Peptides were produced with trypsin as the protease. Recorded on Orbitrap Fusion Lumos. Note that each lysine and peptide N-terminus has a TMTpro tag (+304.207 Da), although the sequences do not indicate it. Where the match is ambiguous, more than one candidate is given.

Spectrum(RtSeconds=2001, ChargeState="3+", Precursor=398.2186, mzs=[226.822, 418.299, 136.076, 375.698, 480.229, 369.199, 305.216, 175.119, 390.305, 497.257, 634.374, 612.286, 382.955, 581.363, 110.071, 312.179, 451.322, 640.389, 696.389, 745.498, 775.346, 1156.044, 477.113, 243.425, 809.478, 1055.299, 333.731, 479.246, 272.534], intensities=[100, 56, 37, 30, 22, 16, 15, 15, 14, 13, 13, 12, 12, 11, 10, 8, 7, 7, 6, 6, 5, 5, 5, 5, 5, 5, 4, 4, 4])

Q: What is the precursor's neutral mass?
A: 1191.634 Da; that is (m/z − 1.00728) times 3.

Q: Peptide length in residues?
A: Number of residues: 7.

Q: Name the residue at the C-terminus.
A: Arginine [R].

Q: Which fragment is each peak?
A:
175.12 → y(1)
312.18 → y(2)
369.20 → y(3)
497.26 → y(4)
612.29 → y(5)
775.35 → y(6)
418.30 → b(1)
581.36 → b(2)
696.39 → b(3)
479.25 → y(4)-H2O
480.23 → y(4)-NH3
390.31 → a(1)
110.07 → imm H
136.08 → imm Y
305.22 → intact tag

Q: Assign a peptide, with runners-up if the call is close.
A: LYDQGHR
P(correct): 0.99

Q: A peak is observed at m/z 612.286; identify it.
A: The identity of the m/z 612.286 peak is y(5): the last 5 residues (DQGHR), charge 1+.

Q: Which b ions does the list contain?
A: b1, b2 and b3.